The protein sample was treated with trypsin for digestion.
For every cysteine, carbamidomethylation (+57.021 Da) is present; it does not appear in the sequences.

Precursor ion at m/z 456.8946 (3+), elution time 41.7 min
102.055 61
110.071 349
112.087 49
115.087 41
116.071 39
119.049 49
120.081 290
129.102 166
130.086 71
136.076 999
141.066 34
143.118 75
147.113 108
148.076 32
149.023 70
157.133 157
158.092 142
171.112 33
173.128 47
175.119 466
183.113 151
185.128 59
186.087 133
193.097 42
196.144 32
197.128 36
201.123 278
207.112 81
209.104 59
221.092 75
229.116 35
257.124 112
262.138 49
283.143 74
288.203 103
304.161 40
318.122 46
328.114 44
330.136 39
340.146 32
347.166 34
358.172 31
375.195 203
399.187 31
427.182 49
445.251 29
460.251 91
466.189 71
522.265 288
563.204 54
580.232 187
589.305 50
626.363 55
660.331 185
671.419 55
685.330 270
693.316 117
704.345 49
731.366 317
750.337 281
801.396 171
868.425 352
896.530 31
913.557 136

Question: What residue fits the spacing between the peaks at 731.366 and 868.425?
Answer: Difference 137.059, in line with histidine (H) (residue mass 137.059).

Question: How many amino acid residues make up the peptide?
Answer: Residues: 13.

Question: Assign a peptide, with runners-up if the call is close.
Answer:
#1 LANAMHAAELGDR | 99%

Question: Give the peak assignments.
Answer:
| m/z | ion |
|---|---|
| 102.055 | imm E |
| 110.071 | imm H |
| 112.087 | imm R-NH3 |
| 157.133 | a2 |
| 158.092 | y1-NH3 |
| 175.119 | y1 |
| 185.128 | b2 |
| 257.124 | int ANA |
| 340.146 | int AMH |
| 347.166 | y3 |
| 460.251 | y4 |
| 660.331 | y6 |
| 731.366 | y7 |
| 868.425 | y8 |

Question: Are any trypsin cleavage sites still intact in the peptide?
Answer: No, none.

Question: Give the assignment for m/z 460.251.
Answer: mz=460.251; ion=y4; description=the last 4 residues (LGDR), charge 1+

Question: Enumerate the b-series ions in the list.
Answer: b2.